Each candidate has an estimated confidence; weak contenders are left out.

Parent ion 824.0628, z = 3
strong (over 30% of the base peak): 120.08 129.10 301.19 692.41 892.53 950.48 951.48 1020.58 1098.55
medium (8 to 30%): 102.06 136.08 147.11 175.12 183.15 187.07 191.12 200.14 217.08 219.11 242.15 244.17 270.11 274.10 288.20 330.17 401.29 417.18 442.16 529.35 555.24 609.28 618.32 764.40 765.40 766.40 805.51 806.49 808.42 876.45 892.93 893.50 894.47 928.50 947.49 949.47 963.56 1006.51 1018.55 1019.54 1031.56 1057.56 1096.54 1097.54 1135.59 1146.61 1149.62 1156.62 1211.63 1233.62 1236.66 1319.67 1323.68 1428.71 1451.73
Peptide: ADDGTLLGM[Oxidation]NFYVEGVDDKLPGK 90%
Mods: oxidation on M9; Calculated monoisotopic mass: 2469.1734 Da; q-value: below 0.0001; Measured neutral mass: 2469.167 Da; Residues whose order the peaks leave open: A1-D2, D3-L6, G8-F11, G15-L20, P21-G22
Labelled peaks:
imm E	102.06
imm F	120.08
y1-H2O	129.10
imm Y	136.08
y1	147.11
b2	187.07
a3	274.10
y3	301.19
b5-H2O	442.16
b6-H2O	555.24
y16++	892.93
y9	928.50
y17++	949.47
y10	1057.56
y11	1156.62
y12	1319.67
Probable second peptide in the scan: AKPPEGIDPIGASSEGASLYQLIR (3+), giving y1 175.12, b2 200.14, y2 288.20, y3 401.29, y5 692.41, b8 808.42, y7 892.53, y8 963.56, b10 1018.55, y9 1020.58, b12 1146.61, y10 1149.62, y11 1236.66, y12 1323.68

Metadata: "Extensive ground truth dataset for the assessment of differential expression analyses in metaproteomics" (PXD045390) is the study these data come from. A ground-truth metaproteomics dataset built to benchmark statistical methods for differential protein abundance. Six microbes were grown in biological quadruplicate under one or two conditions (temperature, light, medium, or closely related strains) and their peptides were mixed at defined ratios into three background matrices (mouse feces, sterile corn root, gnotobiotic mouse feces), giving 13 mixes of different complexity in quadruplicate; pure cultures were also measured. For digestion, trypsin was used. Spectra were acquired by HCD fragmentation; the instrument was Orbitrap Exploris 480.